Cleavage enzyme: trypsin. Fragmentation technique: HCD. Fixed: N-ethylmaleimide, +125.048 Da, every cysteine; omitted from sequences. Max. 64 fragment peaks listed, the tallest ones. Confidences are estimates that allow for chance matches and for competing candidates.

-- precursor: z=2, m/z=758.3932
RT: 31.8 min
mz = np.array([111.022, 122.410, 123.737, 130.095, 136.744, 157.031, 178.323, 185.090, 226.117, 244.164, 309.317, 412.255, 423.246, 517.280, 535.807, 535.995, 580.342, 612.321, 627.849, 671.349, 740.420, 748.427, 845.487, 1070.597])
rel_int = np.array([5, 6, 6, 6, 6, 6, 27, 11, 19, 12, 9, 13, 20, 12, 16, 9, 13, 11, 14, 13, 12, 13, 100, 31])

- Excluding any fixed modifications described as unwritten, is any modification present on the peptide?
  None.

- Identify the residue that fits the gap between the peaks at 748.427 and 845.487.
  With a residue mass of 97.053, proline (P) matches the gap of 97.060.

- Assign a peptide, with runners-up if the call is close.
  SSSPSPQPPAPAPAPK
Confidence: 99%

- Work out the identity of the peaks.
  m/z 244.164: y2+
m/z 412.255: y4+
m/z 580.342: y6+
m/z 748.427: y8+
m/z 845.487: y9+
m/z 423.246: y9++
m/z 1070.597: y11+
m/z 535.807: y11++
m/z 627.849: y13++
m/z 671.349: y14++
m/z 185.090: int(SP)
m/z 226.117: int(PQ)

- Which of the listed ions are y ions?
  y2, y4, y6, y8, y9, y11, y13 and y14.

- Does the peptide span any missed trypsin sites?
  No missed sites.